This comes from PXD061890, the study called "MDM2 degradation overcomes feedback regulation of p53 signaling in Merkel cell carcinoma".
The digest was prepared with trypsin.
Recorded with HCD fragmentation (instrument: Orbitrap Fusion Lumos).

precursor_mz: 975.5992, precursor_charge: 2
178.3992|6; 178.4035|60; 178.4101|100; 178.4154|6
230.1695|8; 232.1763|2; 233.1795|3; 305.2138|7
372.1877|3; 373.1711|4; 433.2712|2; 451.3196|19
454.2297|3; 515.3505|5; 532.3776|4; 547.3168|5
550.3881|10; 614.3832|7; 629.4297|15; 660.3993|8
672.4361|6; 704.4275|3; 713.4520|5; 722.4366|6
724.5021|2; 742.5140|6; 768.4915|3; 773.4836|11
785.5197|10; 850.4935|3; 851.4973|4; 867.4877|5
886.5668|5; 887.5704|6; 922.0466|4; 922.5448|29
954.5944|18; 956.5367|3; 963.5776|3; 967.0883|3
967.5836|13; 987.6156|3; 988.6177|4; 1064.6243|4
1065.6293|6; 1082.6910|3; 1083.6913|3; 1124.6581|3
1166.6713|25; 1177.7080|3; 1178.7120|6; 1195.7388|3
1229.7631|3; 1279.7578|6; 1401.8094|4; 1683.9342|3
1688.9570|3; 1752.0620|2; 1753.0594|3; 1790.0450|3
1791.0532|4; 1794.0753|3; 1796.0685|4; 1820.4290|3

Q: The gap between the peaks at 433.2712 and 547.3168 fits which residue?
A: Subtraction gives 114.0456, which matches the residue mass of asparagine (N) (114.0429).

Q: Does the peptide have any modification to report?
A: Yes, the following: a TMTpro tag on the N-terminus and a TMTpro tag on K13.

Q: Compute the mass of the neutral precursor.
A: Applying (m/z − 1.00728) × 2 yields 1949.184 Da.

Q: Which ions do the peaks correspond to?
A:
- y1, 451.3196
- y2, 550.3881
- y4, 722.4366
- y5, 850.4935
- y6, 963.5776
- y7, 1064.6243
- y8, 1177.7080
- b2, 433.2712
- b3, 547.3168
- b4, 660.3993
- b5, 773.4836
- b6, 886.5668
- b7, 987.6156
- y2-H2O, 532.3776
- y4-H2O, 704.4275
- b8-H2O, 1082.6910
- precursor-NH3 2+, 967.0883
- whole tag, 305.2138
- b8-H2O iso1, 1083.6913

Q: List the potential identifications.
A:
1) (tmtpro)-GANLLLTLQGDVK(tmtpro) [99%]

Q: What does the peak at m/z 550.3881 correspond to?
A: It is y2 at m/z 550.3881: the last 2 residues (VK), charge 1+.

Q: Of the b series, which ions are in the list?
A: b2, b3, b4, b5, b6 and b7.

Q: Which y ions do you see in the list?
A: y1, y2, y4, y5, y6, y7 and y8.